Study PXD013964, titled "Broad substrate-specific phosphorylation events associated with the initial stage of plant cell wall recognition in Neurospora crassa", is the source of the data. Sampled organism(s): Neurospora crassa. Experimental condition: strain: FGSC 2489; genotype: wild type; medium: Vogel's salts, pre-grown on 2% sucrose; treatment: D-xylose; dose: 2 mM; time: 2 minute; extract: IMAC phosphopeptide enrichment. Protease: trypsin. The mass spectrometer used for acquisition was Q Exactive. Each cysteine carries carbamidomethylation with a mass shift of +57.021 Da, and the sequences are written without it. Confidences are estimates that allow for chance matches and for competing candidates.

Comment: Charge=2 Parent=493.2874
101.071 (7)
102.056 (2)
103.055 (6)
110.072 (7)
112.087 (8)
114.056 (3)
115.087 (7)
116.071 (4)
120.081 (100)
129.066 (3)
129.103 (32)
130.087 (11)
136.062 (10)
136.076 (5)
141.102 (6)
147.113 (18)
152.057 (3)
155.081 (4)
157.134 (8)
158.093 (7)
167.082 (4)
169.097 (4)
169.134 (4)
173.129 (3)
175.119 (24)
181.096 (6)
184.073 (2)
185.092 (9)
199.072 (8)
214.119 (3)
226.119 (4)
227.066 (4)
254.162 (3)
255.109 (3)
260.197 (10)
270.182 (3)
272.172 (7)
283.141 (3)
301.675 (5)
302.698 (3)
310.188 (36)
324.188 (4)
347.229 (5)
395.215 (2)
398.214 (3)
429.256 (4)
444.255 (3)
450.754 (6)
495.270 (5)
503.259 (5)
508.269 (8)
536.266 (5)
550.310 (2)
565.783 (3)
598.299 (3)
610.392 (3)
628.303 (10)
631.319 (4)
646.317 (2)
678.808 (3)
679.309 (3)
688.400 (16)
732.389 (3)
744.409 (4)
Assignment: (ac)-AAIGGVQSIK - almost certain
Mods: acetylation on the N-terminus
Elemental formula: C43H76N12O14
Calculated monoisotopic mass: 984.5604 Da
Protein: Small GTPase RAC (rac-1, Q7RW05)
Position in protein: 2-11
Taxon: Neurospora crassa
Neutral mass: 984.560 Da
Stretches of unproven order: G4-Q7
Interpreted peaks:
101.071: imm Q
114.056: b1
129.103: y1-H2O
130.087: y1-NH3
147.113: y1
167.082: b2-H2O
185.092: b2
260.197: y2
270.182: a3
347.229: y3
688.400: y7